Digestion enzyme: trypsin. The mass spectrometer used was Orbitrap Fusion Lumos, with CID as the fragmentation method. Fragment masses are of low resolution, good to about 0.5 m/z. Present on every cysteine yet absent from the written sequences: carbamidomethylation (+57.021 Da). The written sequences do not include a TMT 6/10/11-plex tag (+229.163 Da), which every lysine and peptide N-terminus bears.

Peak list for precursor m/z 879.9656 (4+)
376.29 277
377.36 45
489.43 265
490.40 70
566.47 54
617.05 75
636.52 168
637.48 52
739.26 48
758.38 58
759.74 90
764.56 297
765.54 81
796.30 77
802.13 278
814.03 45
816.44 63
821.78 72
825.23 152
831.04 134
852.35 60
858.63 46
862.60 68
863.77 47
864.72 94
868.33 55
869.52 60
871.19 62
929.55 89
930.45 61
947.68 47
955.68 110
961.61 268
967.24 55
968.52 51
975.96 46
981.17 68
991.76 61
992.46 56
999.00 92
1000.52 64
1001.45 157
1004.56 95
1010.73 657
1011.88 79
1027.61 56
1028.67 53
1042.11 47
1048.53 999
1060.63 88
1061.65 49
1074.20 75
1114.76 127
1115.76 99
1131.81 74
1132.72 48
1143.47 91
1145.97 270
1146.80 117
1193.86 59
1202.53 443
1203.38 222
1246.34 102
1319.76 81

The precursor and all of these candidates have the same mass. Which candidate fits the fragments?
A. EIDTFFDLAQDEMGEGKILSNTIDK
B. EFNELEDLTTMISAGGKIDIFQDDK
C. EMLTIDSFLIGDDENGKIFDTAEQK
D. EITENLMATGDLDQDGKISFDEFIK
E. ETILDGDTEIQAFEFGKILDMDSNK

D, which is EITENLMATGDLDQDGKISFDEFIK. The matched b and y ions number 3 for A, 5 for B, 3 for C, 18 for D and 7 for E.

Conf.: 99%
Annotated peaks: y1 = 376.29; y1 M+1 = 377.36; y2 = 489.43; y2 M+1 = 490.40; y3 = 636.52; y3 M+1 = 637.48; b12++ = 759.74; y4 = 765.54; b5 = 816.44; y5-H2O = 862.60; y5-H2O M+1 = 863.77; b6 = 929.55; b6 M+1 = 930.45; b16++ = 967.24; y13++ = 1000.52; y6 = 1027.61; b7 = 1060.63; b7 M+1 = 1061.65; y7 or y15++ = 1114.76; y16++ = 1143.47; b17++ = 1145.97; b18++ = 1202.53